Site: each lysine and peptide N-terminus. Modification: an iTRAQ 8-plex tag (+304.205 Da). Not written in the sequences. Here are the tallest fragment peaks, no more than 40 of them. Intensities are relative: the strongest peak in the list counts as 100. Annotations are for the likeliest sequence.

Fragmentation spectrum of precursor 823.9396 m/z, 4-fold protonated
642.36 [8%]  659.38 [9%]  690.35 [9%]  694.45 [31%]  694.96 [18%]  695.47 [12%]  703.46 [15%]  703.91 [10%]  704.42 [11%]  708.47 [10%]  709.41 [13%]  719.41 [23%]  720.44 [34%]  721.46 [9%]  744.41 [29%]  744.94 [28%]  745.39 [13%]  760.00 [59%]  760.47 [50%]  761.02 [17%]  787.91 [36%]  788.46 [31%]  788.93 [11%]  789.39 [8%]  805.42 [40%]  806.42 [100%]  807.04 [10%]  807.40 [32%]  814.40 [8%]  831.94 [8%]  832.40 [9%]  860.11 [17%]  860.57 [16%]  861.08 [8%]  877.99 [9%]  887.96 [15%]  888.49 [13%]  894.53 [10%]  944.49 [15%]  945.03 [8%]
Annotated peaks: {"744.41": "y13++", "787.91": "y14++", "944.49": "y17++", "860.11": "b13++", "887.96": "y16++ or y24+++"}
Match: DLVVLLFETALLSSGFSLEDPQTHSNR [about even]
Neutral mass: 3291.729 Da

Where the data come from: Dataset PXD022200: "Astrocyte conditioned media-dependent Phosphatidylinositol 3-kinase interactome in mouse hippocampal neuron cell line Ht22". Sample species: Mus musculus. Cleavage enzyme: trypsin. Fragmentation was carried out by CID, with Orbitrap Fusion as the instrument. The fragment scans are low resolution (about ±0.5 m/z).